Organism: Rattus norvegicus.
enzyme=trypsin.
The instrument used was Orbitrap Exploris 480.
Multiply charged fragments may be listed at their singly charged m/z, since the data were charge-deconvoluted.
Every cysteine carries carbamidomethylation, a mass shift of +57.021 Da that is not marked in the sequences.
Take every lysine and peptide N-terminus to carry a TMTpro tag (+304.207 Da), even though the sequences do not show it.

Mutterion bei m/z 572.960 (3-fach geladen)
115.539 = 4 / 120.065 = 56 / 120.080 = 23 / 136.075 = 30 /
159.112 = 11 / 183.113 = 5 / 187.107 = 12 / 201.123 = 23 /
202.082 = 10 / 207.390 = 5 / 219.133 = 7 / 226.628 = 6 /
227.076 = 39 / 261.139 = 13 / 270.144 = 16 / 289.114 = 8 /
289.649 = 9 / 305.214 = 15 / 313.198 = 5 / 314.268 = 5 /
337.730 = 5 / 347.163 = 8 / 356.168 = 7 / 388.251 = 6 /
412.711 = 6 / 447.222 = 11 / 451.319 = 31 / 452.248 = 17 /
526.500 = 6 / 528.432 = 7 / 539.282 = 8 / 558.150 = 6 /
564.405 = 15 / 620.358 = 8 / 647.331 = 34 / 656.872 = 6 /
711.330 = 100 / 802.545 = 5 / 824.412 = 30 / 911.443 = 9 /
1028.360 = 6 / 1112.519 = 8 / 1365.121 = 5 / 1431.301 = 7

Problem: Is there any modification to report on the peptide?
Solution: Yes, as follows: oxidation on M1.

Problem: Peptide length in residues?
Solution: Its length is 14 residues.

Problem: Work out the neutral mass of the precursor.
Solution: 1715.858 Da, obtained as 3 × (m/z − 1.00728).

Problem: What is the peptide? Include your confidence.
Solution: {"M[Oxidation]SGDLSSNVTVSVT": "99%"}

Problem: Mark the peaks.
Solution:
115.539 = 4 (unassigned) / 120.065 = 56 (y1) / 120.080 = 23 (unassigned) / 136.075 = 30 (unassigned) /
159.112 = 11 (unassigned) / 183.113 = 5 (unassigned) / 187.107 = 12 (unassigned) / 201.123 = 23 (y2-H2O) /
202.082 = 10 (unassigned) / 207.390 = 5 (unassigned) / 219.133 = 7 (y2) / 226.628 = 6 (unassigned) /
227.076 = 39 (unassigned) / 261.139 = 13 (unassigned) / 270.144 = 16 (unassigned) / 289.114 = 8 (internal SSN) /
289.649 = 9 (unassigned) / 305.214 = 15 (whole tag) / 313.198 = 5 (unassigned) / 314.268 = 5 (unassigned) /
337.730 = 5 (unassigned) / 347.163 = 8 (unassigned) / 356.168 = 7 (unassigned) / 388.251 = 6 (unassigned) /
412.711 = 6 (unassigned) / 447.222 = 11 (unassigned) / 451.319 = 31 (unassigned) / 452.248 = 17 (b1) /
526.500 = 6 (unassigned) / 528.432 = 7 (unassigned) / 539.282 = 8 (b2) / 558.150 = 6 (unassigned) /
564.405 = 15 (unassigned) / 620.358 = 8 (unassigned) / 647.331 = 34 (b4-CH4SO) / 656.872 = 6 (unassigned) /
711.330 = 100 (b4) / 802.545 = 5 (unassigned) / 824.412 = 30 (b5) / 911.443 = 9 (b6) /
1028.360 = 6 (unassigned) / 1112.519 = 8 (b8) / 1365.121 = 5 (unassigned) / 1431.301 = 7 (unassigned)

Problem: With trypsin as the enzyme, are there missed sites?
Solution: Missed sites: 0.

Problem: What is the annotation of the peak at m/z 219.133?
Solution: mz=219.133; ion=y2; description=the last 2 residues (VT), charge 1+

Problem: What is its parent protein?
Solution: Keratin, type II cytoskeletal 2 epidermal (KRT2, P35908, Homo sapiens), residues 491 to 504.